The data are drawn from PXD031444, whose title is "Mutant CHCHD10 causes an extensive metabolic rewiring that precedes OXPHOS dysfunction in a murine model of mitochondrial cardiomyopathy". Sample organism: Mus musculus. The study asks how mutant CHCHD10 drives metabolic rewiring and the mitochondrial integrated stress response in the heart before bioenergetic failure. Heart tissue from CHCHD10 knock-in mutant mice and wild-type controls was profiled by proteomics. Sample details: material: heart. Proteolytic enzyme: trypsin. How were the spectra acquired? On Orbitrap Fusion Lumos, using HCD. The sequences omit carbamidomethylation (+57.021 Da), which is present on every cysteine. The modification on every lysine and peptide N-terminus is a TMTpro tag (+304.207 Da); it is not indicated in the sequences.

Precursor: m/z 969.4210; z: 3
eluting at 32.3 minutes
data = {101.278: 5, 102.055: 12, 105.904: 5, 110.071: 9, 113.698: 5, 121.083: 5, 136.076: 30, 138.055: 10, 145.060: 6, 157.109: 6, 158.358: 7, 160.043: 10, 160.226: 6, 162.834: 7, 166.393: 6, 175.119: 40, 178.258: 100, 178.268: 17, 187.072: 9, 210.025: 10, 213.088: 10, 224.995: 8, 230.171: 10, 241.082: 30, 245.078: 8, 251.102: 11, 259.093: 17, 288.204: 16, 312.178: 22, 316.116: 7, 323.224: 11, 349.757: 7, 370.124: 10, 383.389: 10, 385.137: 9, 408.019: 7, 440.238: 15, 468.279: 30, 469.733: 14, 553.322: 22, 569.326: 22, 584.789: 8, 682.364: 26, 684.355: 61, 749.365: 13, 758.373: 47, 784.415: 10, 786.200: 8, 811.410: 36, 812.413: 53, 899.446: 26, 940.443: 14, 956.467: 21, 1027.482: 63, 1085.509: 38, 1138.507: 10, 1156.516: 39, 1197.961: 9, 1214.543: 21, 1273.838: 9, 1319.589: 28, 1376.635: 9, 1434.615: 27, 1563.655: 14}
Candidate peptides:
* YTDQSGEEEEDYESEEQ[Deamidated]LQHR - secure, 99%
Mods: deamidation on Q17
Molecular formula: C114[13C]7H177N29[15N]2O52
Calculated mass: 2905.2334 Da
Precursor mass error: +2.7 ppm
Matched intensity: 65%
Bonds covered: 20 of 20
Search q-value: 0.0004
Protein: Ubiquinone biosynthesis protein COQ9, mitochondrial (Coq9, Q8K1Z0)
Organism: Mus musculus
Observed mass: 2905.241 Da
Order not fixed by the main ion series: none
Peak assignments:
m/z 102.055: immonium E
m/z 110.071: immonium H
m/z 136.076: immonium Y
m/z 145.060: internal SG
m/z 157.109: y1-H2O+
m/z 175.119: y1+
m/z 187.072: internal GE
m/z 241.082: internal EE-H2O
m/z 245.078: internal ED
m/z 259.093: internal EE
m/z 312.178: y2+
m/z 316.116: internal GEE
m/z 440.238: y3+
m/z 468.279: b1+
m/z 553.322: y4+
m/z 569.326: b2+
m/z 682.364: y5+
m/z 684.355: b3+
m/z 784.415: a4+
m/z 811.410: y6+
m/z 812.413: b4+
m/z 899.446: b5+
m/z 940.443: y7+
m/z 956.467: b6+
m/z 1027.482: y8+
m/z 1085.509: b7+
m/z 1138.507: y9-H2O+
m/z 1156.516: y9+
m/z 1214.543: b8+
m/z 1319.589: y10+
m/z 1434.615: y11+
m/z 1563.655: y12+